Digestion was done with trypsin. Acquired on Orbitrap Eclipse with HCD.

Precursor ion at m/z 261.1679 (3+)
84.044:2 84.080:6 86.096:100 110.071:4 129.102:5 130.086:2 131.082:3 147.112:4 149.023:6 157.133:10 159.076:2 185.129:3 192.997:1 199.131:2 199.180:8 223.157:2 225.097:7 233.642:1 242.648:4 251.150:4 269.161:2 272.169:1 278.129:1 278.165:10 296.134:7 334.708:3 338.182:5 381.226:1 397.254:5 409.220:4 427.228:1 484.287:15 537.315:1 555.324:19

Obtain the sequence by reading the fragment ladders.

For the precursor at m/z 261.1679 in charge state 3+, the neutral mass is 780.482 Da.

With water plus a proton (19.018) as the starting point, the y ladder from the C-terminus reads:
y1 147.112: +128.094 = K
y3 397.254: +250.142 = a mass that would fit H + L/I
y4 484.287: +87.033 = S
y5 555.324: +71.037 = A
MH+ minus the last y ion: 226.17 = tentatively L/I + L/I

From these steps alone: <gap 226.17>AS<gap 250.142>K.

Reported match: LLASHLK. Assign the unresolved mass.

- LL: calculated 226.168, observed 226.17
- HL: calculated 250.143, observed 250.142
Calculated mass 780.486 Da; observed 780.482 Da.

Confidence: 0.98
Identified fragments: 147.112 (y1), 397.254 (y3), 199.131 (y3²⁺), 484.287 (y4), 242.648 (y4²⁺), 555.324 (y5), 278.165 (y5²⁺), 334.708 (y6²⁺), 129.102 (y1-H2O), 130.086 (y1-NH3), 233.642 (y4-H2O²⁺), 537.315 (y5-H2O), 269.161 (y5-H2O²⁺), 199.180 (a2), 131.082 (int AS-CO), 157.133 (int LA-CO), 159.076 (int AS), 185.129 (int LA), 223.157 (int HL-CO), 225.097 (int SH), 251.150 (int HL), 296.134 (int ASH), 338.182 (int SHL), 409.220 (int LASH), 84.080 (K-NH3 immonium), 86.096 (L/I immonium), 110.071 (H immonium)